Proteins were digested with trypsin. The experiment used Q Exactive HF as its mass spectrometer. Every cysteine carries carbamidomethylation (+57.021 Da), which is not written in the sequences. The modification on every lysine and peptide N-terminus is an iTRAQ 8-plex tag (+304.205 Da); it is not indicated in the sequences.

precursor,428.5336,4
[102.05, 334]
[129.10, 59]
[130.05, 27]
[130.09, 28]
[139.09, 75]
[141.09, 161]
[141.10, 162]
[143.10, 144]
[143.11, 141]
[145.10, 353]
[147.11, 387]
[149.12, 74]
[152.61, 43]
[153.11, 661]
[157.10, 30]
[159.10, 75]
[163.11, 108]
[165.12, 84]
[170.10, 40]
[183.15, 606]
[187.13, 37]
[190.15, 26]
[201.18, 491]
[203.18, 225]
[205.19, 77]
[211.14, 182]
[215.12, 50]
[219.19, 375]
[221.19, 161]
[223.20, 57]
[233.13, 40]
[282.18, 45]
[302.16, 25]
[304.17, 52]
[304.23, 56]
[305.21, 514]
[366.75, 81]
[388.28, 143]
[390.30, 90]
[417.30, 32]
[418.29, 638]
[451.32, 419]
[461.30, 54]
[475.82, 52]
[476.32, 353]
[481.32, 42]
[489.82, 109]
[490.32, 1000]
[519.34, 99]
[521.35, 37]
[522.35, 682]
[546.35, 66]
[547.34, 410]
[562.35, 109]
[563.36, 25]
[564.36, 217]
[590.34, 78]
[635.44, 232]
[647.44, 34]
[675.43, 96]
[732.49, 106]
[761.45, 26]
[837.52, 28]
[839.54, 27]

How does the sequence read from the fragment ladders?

The precursor m/z of 428.5336 at charge 4+ translates to a neutral mass of 1710.105 Da.

y series (read from the C-terminus; start 19.018, water plus a proton):
y1 451.32: +432.30 = K(+304.21)
y2 522.35: +71.03 = A
y3 635.44: +113.09 = L/I
y4 732.49: +97.05 = P
From the final y ion to the whole peptide (MH+): 978.62 = an unresolved gap

From a start of one proton (1.007), the b ions read from the N-terminal end:
b1 418.29: +417.28 = L/I with the terminal +304.21
b2 547.34: +129.05 = E

Across the two ladders, b 547.34 to the complement of y 732.49: 432.29 = K(+304.21)

The spectrum matches LEKPLAK, whose calculated mass is 1710.117 Da. Caveat: nothing in these steps tells L from I.

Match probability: 99%
Labelled peaks:
* 451.32 = y1
* 522.35 = y2
* 635.44 = y3
* 732.49 = y4
* 366.75 = y4++
* 418.29 = b1
* 547.34 = b2
* 490.32 = b3++
* 481.32 = b3-H2O++
* 390.30 = a1
* 519.34 = a2
* 282.18 = int. PLA
* 102.05 = E immonium
* 305.21 = intact tag